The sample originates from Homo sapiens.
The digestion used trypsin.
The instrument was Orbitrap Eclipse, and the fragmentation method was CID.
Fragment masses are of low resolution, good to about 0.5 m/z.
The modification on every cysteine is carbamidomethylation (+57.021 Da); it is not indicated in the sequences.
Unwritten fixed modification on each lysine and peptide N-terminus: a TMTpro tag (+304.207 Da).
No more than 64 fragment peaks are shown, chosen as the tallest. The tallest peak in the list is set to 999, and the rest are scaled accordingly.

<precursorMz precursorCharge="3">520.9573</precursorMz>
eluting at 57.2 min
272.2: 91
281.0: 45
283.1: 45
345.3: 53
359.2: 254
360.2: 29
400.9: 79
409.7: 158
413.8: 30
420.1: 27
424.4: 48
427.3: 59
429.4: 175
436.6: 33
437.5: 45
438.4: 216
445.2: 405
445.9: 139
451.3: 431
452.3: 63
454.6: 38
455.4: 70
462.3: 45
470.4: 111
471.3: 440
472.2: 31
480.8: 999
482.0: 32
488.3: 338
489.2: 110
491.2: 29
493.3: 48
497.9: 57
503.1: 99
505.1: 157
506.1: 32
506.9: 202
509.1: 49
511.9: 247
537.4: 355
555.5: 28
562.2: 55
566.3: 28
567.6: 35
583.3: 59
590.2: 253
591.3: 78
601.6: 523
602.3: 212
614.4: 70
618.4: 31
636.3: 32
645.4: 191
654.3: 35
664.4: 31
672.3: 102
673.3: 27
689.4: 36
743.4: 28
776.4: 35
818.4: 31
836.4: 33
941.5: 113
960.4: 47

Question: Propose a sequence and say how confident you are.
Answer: EALAEAALESPR (very strong, 99%)

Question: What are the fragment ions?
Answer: 272.2 is y2+ | 359.2 is y3+ | 488.3 is y4+ | 672.3 is y6+ | 743.4 is y7+ | 618.4 is b3+ | 689.4 is b4+ | 818.4 is b5+ | 445.2 is b6++ | 960.4 is b7+ | 480.8 is b7++ | 537.4 is b8++ | 645.4 is b10++ | 601.6 is b9++ or y5+ | 360.2 is y3+ isotope | 489.2 is y4+ isotope | 673.3 is y6+ isotope

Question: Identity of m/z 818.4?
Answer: The peak at m/z 818.4 comes from b5+, that is, the first 5 residues (EALAE), charge 1+.

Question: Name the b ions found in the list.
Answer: b3, b4, b5, b6, b7, b8 and b10.